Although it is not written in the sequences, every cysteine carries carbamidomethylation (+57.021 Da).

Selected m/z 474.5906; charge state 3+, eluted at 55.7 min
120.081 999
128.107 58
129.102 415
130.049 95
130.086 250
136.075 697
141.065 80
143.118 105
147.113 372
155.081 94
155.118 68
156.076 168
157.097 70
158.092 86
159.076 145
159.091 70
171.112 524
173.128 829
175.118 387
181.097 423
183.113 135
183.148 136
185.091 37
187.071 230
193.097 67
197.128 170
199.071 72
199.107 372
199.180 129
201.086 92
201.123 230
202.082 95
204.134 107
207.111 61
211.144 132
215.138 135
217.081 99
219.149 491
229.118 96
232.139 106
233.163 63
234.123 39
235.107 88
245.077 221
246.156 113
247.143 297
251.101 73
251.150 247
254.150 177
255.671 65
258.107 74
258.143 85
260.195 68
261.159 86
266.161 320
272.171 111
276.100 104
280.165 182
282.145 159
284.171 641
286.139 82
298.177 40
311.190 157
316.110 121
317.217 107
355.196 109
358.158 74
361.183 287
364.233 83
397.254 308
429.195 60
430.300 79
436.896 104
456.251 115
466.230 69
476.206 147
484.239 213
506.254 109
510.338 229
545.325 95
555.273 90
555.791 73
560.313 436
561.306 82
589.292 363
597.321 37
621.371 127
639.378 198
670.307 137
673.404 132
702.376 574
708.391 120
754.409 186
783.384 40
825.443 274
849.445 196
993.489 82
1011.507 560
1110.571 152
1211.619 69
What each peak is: y(2) = 284.17 | y(9) = 1011.51 | y(1)-H2O = 129.10 | y(1) = 147.11 | y(2)-H2O = 266.16 | y(3) = 397.25 | y(7) = 825.44 | y(1)-NH3 = 130.09 | y(4) = 510.34 | int(PTVGE) = 484.24 | y(5) = 639.38 | y(6) = 754.41 | int(PTV-H2O) = 280.17 | y(5)-H2O^2 = 311.19 | y(10) = 1110.57 | a(2) = 183.15 | b(2) = 211.14 | y(5)-H2O = 621.37 | int(EAD) = 316.11 | y(9)^2 = 506.25 | int(PTVG) = 355.20 | y(12)^3 = 436.90 | int(PTVGEA) = 555.27 | int(TVG) = 258.14 | int(LLH) = 364.23 | int(VGE) = 286.14 | y(9)-H2O = 993.49 | int(DEL) = 358.16 | int(GEA) = 258.11 | y(10)^2 = 555.79 | y(11) = 1211.62 | y(4)^2 = 255.67 | int(ADEL) = 429.20 | b(8) = 783.38 | int(PTV) = 298.18 | b(6) = 597.32
ID: IPTVGEADELLHK
Reliability: 99%
Elemental formula: C63H104N16O21 | Precursor mass error: -4.4 ppm | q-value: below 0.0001 | Measured neutral mass: 1420.750 Da

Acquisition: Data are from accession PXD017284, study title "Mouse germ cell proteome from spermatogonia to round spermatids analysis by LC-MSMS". The sample is from Mus musculus. The sample: material: male germ cells; time: round spermatids; fraction: fraction 1. Proteins were proteolysed with trypsin. Spectra were recorded on Q Exactive HF using HCD fragmentation.